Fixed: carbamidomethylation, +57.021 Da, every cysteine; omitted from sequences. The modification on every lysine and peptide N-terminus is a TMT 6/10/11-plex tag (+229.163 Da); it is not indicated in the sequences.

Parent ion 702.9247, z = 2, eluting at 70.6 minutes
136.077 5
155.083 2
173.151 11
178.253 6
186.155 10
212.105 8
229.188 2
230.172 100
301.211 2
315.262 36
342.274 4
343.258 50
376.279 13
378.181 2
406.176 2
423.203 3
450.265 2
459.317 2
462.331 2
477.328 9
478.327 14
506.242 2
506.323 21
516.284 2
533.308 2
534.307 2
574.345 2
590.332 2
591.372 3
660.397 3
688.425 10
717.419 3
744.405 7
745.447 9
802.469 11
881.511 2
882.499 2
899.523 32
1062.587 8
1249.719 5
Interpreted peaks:
ion	m/z
y1 +K	376.28
y2 +T	477.33
y3 +N	591.37
y4 +P	688.43
y5 +G	745.45
y6 +G	802.47
y7 +P	899.52
y7++	450.27
y8 +Y	1062.59
b1 +L	343.26
b2 +Y	506.32
b4 +PG	660.40
b5 +G	717.42
y2-H2O	459.32
y3-NH3	574.35
y7-H2O	881.51
y7-NH3	882.50
a1	315.26
a2	478.33
PG internal	155.08
PN internal	212.11
PGGPN internal	423.20
immonium Y	136.08
whole tag	230.17
What it could be:
1. LYPGGPNTK (firm, 99%)
PTMs: only the fixed ones | Precursor mass error: +12.1 ppm | Matched intensity: 85% | Bond coverage: 8 of 8 | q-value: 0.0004 | Observed mass: 1403.835 Da | Order taken from the database: none

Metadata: The sample comes from Desulfitobacterium hafniense DCB-2. Recorded for this sample: strain: DCB-2; material: cells; extract: OFF-Gel peptide fraction; fraction: 12. The proteins underwent trypsin digestion. Mass spectrometer: Orbitrap Fusion Lumos. Fragmentation method: HCD.